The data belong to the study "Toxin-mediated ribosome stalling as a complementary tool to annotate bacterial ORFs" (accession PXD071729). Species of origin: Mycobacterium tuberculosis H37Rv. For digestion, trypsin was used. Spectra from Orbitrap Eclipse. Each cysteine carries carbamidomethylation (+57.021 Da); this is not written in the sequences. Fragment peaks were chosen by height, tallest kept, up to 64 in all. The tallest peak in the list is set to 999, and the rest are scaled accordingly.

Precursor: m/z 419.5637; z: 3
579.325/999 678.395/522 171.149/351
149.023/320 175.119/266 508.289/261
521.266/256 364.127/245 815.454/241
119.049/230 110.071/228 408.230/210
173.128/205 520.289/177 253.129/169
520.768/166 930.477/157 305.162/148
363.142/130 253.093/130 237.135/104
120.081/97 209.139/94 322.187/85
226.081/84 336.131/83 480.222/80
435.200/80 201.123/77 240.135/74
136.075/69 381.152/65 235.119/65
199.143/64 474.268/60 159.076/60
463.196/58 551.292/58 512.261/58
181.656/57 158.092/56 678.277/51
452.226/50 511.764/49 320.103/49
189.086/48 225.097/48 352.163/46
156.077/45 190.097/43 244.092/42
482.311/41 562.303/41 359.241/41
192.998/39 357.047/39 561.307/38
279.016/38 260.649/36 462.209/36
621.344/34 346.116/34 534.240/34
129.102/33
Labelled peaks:
H immonium	110.071
F immonium	120.081
y1-17	158.092
int AS	159.076
a2	171.149
y1	175.119
b2	199.143
int HV-28	209.139
int DH-28	225.097
int HV	237.135
int QD	244.092
int DH	253.093
y2-17	305.162
y2	322.187
int DHV	352.163
int QDH	381.152
y7^2	408.230
int VQDH	480.222
y4	508.289
y9-18^2	520.768
y9-17^2	521.266
y5-18	561.307
y5-17	562.303
y5	579.325
y6	678.395
y7	815.454
y8	930.477
Best match: VVQDHVASVFR
How sure: 99%
Monoisotopic mass: 1255.6673 Da | Cleavages seen: 8 of 10 | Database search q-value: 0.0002 | Source protein: SnoaL-like domain-containing protein (Rv0333, O33273) | Species: Mycobacterium tuberculosis | Neutral mass: 1255.669 Da